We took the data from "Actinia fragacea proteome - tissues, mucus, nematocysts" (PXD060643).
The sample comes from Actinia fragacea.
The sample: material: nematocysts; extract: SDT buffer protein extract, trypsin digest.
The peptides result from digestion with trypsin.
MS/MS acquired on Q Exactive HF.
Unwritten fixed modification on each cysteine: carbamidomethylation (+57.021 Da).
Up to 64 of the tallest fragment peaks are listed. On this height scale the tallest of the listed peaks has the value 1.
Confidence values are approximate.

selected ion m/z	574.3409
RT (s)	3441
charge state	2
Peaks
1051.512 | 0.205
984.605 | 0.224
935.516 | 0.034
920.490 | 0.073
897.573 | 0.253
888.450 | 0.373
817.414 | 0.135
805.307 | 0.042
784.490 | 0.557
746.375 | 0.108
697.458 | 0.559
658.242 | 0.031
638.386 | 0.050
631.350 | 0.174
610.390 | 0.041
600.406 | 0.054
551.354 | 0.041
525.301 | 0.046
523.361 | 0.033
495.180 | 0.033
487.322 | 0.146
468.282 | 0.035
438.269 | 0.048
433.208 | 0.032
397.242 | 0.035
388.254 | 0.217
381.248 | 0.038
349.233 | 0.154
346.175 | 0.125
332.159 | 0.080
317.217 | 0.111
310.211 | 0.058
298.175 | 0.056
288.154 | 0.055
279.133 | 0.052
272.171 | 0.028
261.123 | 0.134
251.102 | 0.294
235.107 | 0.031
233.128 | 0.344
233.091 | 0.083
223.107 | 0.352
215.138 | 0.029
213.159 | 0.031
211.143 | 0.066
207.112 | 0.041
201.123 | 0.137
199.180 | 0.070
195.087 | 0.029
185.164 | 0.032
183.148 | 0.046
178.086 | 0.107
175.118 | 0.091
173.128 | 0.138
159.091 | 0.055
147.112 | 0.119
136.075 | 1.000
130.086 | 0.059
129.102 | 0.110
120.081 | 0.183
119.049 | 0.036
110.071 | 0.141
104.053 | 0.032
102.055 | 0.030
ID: YSISPLVAGLK
Est. probability: 0.99
Competing matches: none
Modifications: none | Chemical formula: C54H90N12O15 | Calculated monoisotopic mass: 1146.6649 Da | Neutral mass: 1146.667 Da
Annotated peaks: y1-H2O = 129.102 | y1-NH3 = 130.086 | immonium Y = 136.075 | y1 = 147.112 | int. SI-CO = 173.128 | int. PL-CO = 183.148 | int. LV-CO = 185.164 | int. SI = 201.123 | int. PL = 211.143 | int. LV = 213.159 | a2 = 223.107 | b2-H2O = 233.091 | b2 = 251.102 | int. SIS = 288.154 | int. ISP = 298.175 | int. PLV = 310.211 | y3 = 317.217 | b3-H2O = 346.175 | y7^2+ = 349.233 | int. PLVA = 381.248 | y4 = 388.254 | int. SPLV = 397.242 | b4-H2O = 433.208 | int. PLVAG = 438.269 | y5 = 487.322 | int. PLVAGL = 551.354 | y6 = 600.406 | y7 = 697.458 | y8 = 784.490 | y9 = 897.573 | y10 = 984.605